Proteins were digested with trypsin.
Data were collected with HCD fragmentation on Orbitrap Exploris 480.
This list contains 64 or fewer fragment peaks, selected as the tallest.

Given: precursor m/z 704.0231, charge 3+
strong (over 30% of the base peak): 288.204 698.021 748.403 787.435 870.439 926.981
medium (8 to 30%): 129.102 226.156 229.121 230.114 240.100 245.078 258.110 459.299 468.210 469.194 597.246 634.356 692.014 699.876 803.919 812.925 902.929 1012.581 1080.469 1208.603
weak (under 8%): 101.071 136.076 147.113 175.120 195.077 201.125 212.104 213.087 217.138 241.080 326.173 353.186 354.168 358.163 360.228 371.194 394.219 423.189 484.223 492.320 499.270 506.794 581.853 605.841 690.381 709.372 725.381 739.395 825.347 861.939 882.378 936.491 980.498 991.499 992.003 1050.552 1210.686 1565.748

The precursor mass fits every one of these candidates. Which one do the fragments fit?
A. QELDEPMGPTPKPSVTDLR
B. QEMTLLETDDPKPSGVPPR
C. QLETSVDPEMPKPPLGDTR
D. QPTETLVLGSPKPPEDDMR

Option A.

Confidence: 99%
Identified fragments:
a1: 101.071
y1: 175.120
internal VT: 201.125
internal PK: 226.156
internal LD: 229.121
a2: 230.114
b2-H2O: 240.100
b2-NH3: 241.080
internal DE: 245.078
b2: 258.110
y2: 288.204
b3-H2O: 353.186
b3-NH3: 354.168
internal ELD: 358.163
b3: 371.194
y7^2: 394.219
b4-H2O: 468.210
b4-NH3: 469.194
internal PMGPT: 484.223
y9^2: 506.794
y11^2: 605.841
y12^2: 634.356
y6: 690.381
p-H2O^3: 698.021
y13^2: 699.876
y14-H2O^2: 739.395
y14^2: 748.403
y7: 787.435
y15-H2O^2: 803.919
y15^2: 812.925
b7-H2O: 825.347
y16^2: 870.439
b17-H2O^2: 902.929
y17^2: 926.981
y18^2: 991.499
y18^2 iso1: 992.003
y9: 1012.581
b10-H2O: 1080.469
y11: 1210.686